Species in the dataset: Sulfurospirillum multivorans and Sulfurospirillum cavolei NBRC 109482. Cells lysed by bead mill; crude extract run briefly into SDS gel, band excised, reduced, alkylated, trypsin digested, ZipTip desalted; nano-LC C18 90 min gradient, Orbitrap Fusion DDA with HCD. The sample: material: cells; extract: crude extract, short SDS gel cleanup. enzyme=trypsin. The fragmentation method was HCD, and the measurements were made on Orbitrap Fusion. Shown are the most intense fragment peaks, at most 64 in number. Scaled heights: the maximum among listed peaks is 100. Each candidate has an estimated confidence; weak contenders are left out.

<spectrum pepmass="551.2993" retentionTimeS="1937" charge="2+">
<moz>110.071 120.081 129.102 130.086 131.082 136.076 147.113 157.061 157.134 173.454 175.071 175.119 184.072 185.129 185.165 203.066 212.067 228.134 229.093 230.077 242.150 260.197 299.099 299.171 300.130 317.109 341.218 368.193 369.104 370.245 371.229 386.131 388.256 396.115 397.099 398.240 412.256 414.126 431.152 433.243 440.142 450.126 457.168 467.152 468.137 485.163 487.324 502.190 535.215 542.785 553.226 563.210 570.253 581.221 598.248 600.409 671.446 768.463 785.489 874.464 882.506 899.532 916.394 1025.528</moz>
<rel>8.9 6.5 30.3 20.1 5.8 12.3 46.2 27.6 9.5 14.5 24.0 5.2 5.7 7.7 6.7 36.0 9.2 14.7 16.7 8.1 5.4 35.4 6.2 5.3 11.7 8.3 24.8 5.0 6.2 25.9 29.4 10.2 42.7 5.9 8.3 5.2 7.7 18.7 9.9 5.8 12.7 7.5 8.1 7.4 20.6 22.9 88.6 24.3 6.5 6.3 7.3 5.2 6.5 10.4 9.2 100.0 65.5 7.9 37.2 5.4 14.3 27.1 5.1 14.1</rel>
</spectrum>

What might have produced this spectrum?
SDNNALVQIK 99%

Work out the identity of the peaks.
- 129.10: y1-18
- 130.09: y1-17
- 147.11: y1
- 157.13: int(AL-28)
- 175.07: a2
- 185.13: int(AL)
- 203.07: b2
- 228.13: int(VQ)
- 229.09: int(NN)
- 230.08: int(DN)
- 242.15: int(QI)
- 260.20: y2
- 299.10: b3-18
- 299.17: int(NAL)
- 300.13: int(NNA)
- 317.11: b3
- 341.22: int(LVQ)
- 370.25: y3-18
- 371.23: y3-17
- 388.26: y3
- 398.24: int(NALV)
- 412.26: int(ALVQ)
- 414.13: b4-17
- 431.15: b4
- 485.16: b5-17
- 487.32: y4
- 502.19: b5
- 542.79: precursor-17^2
- 598.25: b6-17
- 600.41: y5
- 671.45: y6
- 768.46: y7-17
- 785.49: y7
- 882.51: y8-17
- 899.53: y8

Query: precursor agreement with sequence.
The calculated m/z is 551.2986, so the error is +1.3 ppm.